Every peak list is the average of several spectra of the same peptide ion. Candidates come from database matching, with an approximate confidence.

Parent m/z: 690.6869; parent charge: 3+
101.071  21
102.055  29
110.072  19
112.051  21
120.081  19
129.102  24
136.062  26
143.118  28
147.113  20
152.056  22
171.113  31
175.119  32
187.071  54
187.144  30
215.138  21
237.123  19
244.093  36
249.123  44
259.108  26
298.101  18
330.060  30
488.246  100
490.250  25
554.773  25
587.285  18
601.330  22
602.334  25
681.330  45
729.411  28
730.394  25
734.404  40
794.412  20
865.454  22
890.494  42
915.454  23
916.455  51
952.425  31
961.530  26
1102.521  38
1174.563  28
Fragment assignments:
ion	m/z
Q immonium	101.071
E immonium	102.055
H immonium	110.072
y1-H2O	129.102
y1	147.113
b6	681.330
y7	734.404
b7	794.412
b8	865.454
y9	890.494
y10	961.530
Peptide call: HLSSQQLAN[+0.9840]EAGVSQSSVVK 0.90
Mods: deamidation on N9 | Formula: C86H144N26O33 | Protein match: Uncharacterized HTH-type transcriptional regulator YfhH (yfhH, P37767) | Taxon: Escherichia coli | Order taken from the database: H1-Q6, N9-E10, G12-V13, S14-V19

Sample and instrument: The sample is from Escherichia coli. Fragmentation | HCD.